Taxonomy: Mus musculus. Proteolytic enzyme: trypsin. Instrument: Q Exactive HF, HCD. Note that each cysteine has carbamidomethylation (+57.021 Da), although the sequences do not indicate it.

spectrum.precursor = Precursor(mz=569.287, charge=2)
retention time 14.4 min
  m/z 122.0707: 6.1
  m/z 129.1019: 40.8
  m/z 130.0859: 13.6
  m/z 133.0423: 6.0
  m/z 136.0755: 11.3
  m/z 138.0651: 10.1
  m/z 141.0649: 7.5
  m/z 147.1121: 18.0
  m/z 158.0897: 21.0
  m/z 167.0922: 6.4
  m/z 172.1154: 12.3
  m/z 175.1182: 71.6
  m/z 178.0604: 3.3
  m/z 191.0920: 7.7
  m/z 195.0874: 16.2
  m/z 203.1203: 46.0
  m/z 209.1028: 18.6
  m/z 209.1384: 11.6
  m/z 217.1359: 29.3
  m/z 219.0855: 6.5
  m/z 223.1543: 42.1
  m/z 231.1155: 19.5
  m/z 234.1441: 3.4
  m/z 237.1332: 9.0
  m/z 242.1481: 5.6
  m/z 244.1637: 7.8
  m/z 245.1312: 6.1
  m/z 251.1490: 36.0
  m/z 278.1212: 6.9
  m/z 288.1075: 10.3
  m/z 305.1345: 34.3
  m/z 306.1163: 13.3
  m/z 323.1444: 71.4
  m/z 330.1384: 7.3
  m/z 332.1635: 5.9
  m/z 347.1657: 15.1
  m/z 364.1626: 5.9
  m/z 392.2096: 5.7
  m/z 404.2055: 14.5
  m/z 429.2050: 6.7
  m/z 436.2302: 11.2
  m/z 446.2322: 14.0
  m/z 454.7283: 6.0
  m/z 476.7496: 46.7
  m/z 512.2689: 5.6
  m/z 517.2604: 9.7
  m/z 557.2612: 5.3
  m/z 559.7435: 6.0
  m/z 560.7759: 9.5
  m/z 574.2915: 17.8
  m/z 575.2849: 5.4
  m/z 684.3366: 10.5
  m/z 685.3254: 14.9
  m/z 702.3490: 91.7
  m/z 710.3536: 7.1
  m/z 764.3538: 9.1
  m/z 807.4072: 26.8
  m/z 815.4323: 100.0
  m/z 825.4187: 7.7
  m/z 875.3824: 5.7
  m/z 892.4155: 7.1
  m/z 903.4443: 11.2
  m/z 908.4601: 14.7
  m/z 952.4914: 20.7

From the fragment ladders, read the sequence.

At charge 2+, a precursor m/z of 569.287 gives a neutral mass of 1136.559 Da.

The y series goes from the C-terminus, and its starting value is water plus a proton (19.018):
y1 175.1182: +156.1004 = R
y3 347.1657: +172.0475 = a gap that could be D + G
y4 446.2322: +99.0665 = V
y5 574.2915: +128.0593 = Q
y6 702.3490: +128.0575 = Q
y7 815.4323: +113.0833 = L/I
y8 952.4914: +137.0591 = H
Interval from the last y ion to the full peptide (MH+): 185.08 = a gap that could be A + N, or G + Q

b series from the N-terminal end, starting value H+ (1.007):
b(n) 323.1444: +322.1371 = an unresolved gap
b(n) 436.2302: +113.0858 = L/I

Sequence with mass gaps: [185.08 Da]HLQQV[172.0475 Da]R. Mass does not tell L from I, so L stands for either.

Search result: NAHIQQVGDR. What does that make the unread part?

NA accounts for the 185.08 gap (calc. 185.080).
GD accounts for the 172.0475 gap (calc. 172.048).
Calculated mass 1136.569 Da; observed 1136.559 Da.

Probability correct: 99%
Fragment matches:
158.0897	a2
175.1182	y1
209.1028	internal-AH
223.1543	internal-HI-CO
242.1481	internal-IQ
251.1490	internal-HI
305.1345	b3-H2O
306.1163	b3-NH3
323.1444	b3
330.1384	y3-NH3
347.1657	y3
429.2050	y4-NH3
436.2302	b4
446.2322	y4
476.7496	y8 2+
512.2689	y9 2+
557.2612	y5-NH3
560.7759	prec-NH3 2+
574.2915	y5
684.3366	y6-H2O
685.3254	y6-NH3
702.3490	y6
815.4323	y7
952.4914	y8